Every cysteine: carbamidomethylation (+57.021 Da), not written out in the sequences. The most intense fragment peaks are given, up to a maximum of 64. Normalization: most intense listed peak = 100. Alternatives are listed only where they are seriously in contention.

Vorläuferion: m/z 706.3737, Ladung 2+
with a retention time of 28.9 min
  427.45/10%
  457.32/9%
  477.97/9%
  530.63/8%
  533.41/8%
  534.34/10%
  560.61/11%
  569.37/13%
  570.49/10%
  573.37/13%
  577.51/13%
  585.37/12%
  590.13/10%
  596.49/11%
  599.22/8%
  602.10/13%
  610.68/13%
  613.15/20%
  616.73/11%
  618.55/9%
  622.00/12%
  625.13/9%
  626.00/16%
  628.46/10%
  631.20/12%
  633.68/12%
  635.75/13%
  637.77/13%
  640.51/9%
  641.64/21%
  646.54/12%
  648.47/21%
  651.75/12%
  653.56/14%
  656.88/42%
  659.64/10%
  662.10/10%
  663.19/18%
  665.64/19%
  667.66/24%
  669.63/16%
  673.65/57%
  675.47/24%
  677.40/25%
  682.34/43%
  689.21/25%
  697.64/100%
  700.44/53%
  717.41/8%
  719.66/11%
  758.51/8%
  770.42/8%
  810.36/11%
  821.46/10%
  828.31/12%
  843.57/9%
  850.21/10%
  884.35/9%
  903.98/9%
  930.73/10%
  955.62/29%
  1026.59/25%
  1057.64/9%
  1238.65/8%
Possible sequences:
1. SVAKAGSGGLSGHQR, 99%
Chemical formula: C57H98N22O20 | Calculated monoisotopic mass: 1410.7328 Da | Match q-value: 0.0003 | Source protein: Spastin (SPAST, A0ABM5FTW2) | Protein positions: 248-262 | Stretches of unproven order: V2-K4, G6-R15
Assigned peaks: b5 at 457.32 | b8-H2O at 640.51 | y14^2+ at 663.19 | parent-H2O^2+ at 697.64 | y10 at 955.62 | y11 at 1026.59

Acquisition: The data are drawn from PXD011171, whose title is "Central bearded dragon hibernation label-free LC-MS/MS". Organism: Pogona vitticeps. The protein sample was treated with trypsin for digestion. Spectrometer: Orbitrap Fusion Lumos. The fragment scans are low resolution (about ±0.5 m/z).